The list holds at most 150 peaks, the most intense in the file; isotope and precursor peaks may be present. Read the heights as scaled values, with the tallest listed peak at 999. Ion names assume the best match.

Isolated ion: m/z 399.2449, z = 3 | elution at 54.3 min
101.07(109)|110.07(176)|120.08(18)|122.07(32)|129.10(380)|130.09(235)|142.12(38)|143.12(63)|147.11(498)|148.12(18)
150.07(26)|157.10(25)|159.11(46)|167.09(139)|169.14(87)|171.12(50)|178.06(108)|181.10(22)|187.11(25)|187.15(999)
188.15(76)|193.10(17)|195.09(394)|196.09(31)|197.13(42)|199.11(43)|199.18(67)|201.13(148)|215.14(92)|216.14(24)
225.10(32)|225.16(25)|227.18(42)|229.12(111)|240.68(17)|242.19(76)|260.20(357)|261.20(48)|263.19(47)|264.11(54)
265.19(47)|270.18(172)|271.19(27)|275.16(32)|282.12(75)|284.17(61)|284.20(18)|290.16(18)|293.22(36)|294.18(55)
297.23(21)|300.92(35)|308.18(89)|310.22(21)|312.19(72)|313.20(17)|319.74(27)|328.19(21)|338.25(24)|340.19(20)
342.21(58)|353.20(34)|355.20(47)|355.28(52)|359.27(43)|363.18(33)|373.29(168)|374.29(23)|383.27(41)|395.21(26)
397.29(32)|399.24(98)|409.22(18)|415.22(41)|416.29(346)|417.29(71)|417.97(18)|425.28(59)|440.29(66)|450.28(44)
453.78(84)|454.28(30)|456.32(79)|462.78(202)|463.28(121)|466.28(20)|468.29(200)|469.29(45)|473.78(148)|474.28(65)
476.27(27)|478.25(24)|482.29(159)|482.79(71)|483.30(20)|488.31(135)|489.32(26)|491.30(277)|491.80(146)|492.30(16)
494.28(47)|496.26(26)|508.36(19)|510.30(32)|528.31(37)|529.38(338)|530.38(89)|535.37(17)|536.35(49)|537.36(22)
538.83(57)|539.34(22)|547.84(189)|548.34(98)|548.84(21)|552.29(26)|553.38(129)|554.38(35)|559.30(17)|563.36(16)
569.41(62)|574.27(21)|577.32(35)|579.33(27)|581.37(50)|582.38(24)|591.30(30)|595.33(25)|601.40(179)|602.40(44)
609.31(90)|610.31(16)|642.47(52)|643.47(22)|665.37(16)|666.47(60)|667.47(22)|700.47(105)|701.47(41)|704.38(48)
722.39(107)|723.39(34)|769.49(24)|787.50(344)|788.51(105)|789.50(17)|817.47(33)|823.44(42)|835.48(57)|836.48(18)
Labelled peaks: [(147.11, "y1 +K"), (260.20, "y2 +L"), (373.29, "y3 +L"), (187.15, "y3^2"), (488.31, "y4 +D"), (601.40, "y5 +L"), (700.47, "y6 +V"), (787.50, "y7 +S"), (462.78, "y8^2 +H"), (491.30, "y9^2 +G"), (547.84, "y10^2 +L"), (215.14, "b2 +TL"), (409.22, "b4 +GH"), (595.33, "b6 +SV"), (823.44, "b8 +LD"), (129.10, "y1-H2O"), (130.09, "y1-NH3"), (355.28, "y3-H2O"), (769.49, "y7-H2O"), (453.78, "y8-H2O^2"), (482.29, "y9-H2O^2"), (538.83, "y10-H2O^2"), (197.13, "b2-H2O"), (478.25, "b5-H2O"), (577.32, "b6-H2O"), (399.24, "p^3"), (143.12, "int. LG-CO"), (159.11, "int. SV-CO"), (167.09, "int. GH-CO"), (171.12, "int. LG"), (187.11, "int. SV"), (195.09, "int. GH"), (199.18, "int. LL-CO"), (201.13, "int. LD-CO"), (225.10, "int. HS"), (227.18, "int. LL"), (229.12, "int. LD"), (264.11, "int. GHS-H2O"), (282.12, "int. GHS"), (308.18, "int. LGH"), (328.19, "int. VLD"), (342.21, "int. LDL"), (395.21, "int. LGHS"), (415.22, "int. SVLD"), (110.07, "imm. H"), (148.12, "y1+i"), (196.09, "int. GH+i"), (261.20, "y2+i"), (374.29, "y3+i"), (454.28, "y8-H2O^2+i"), (463.28, "y8^2+i"), (482.79, "y9-H2O^2+i"), (483.30, "y9-H2O^2+2i"), (489.32, "y4+i"), (491.80, "y9^2+i"), (492.30, "y9^2+2i"), (548.34, "y10^2+i"), (548.84, "y10^2+2i"), (602.40, "y5+i"), (701.47, "y6+i"), (788.51, "y7+i"), (789.50, "y7+2i")]
Candidates, best first:
  TLGHSVLDLLK | 0.99
PTMs: none | Theoretical neutral mass: 1194.6972 Da | Explained intensity: 61% | Cleavages seen: 10 of 10 | Protein: Glycosyltransferase family 2 protein (C122C_0349, A0A9Q3XUX3) | Taxon: Leuconostoc gasicomitatum | Measured neutral mass: 1194.713 Da | Stretches of unproven order: none
Probably co-isolated: IKPTLILGVLK/3 at m/z 398.95, with b2 242.19, y3 359.27, y4 416.29, b4 440.29, y5 529.38, b5 553.38, y6 642.47, b6 666.47

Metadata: Sample details: material: bacterial cells; medium: meat simulation medium; time: exponential growth phase. Peptides were produced with trypsin as the protease. Spectra from Q Exactive HF-X, fragmentation method HCD.